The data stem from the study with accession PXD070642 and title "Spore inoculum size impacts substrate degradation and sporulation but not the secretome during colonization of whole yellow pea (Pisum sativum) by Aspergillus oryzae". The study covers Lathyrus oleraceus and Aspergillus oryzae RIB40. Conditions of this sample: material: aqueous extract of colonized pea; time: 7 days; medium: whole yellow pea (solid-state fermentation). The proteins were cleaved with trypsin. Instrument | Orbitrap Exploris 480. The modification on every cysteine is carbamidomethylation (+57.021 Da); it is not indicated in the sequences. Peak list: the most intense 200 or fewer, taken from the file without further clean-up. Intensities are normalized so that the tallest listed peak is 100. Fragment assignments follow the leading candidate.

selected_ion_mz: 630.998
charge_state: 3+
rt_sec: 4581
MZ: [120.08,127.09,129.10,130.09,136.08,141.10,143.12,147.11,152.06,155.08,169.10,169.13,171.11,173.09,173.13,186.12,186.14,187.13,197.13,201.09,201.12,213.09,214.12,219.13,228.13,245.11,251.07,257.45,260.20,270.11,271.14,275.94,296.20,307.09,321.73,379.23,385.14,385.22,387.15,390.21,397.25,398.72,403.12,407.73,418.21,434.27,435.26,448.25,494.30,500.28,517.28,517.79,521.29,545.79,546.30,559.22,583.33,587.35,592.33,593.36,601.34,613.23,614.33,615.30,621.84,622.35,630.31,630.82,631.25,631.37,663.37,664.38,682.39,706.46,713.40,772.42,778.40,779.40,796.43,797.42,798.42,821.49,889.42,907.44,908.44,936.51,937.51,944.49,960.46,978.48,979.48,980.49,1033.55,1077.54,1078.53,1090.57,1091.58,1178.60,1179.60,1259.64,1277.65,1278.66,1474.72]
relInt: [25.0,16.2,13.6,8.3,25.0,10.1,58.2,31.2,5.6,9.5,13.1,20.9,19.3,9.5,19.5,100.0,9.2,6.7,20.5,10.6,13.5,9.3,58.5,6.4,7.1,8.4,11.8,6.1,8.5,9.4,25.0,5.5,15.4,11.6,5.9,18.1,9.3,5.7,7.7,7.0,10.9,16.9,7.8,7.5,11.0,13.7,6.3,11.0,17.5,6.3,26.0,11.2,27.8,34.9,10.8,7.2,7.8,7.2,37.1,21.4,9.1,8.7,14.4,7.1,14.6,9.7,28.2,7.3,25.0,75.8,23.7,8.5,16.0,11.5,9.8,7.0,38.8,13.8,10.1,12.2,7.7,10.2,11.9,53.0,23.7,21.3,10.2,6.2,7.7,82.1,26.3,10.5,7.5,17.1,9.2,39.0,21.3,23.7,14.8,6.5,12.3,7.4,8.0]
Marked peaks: immonium F 120.08, y1-H2O+ 129.10, y1-NH3+ 130.09, int VA-CO 143.12, y1+ 147.11, int PV-CO 169.13, int VA 171.11, int AE-CO 173.09, int VT-CO 173.13, a2+ 186.12, a2+ M+1 187.13, int PV 197.13, int AE 201.09, int VT 201.12, b2+ 214.12, y2+ 260.20, b3+ 271.14, int PVV 296.20, int AEDA 387.15, a4+ 390.21, int PVVT 397.25, b4+ 418.21, y4+ 434.27, y5+ 521.29, y6+ 592.33, b6+ 614.33, y7+ 663.37, y7+ M+1 664.38, b7+ 713.40, y8+ 778.40, y8+ M+1 779.40, b8-H2O+ 796.43, b8-NH3+ 797.42, y9-H2O+ 889.42, y9+ 907.44, y9+ M+1 908.44, y10-H2O+ 960.46, y10+ 978.48, y10+ M+1 979.48, y10+ M+2 980.49, y11+ 1077.54, y11+ M+1 1078.53, y12+ 1178.60, y12+ M+1 1179.60, y13-H2O+ 1259.64, y13+ 1277.65, y13+ M+1 1278.66
Interpretation: NVGFPVVTVAEDAASSSIK (99%)
Theoretical neutral mass: 1889.9735 Da
Backbone bonds with an ion: 15 of 18
Species: Aspergillus oryzae
Neutral mass: 1889.972 Da
Order not shown by the fragments: N1-V2, P5-V6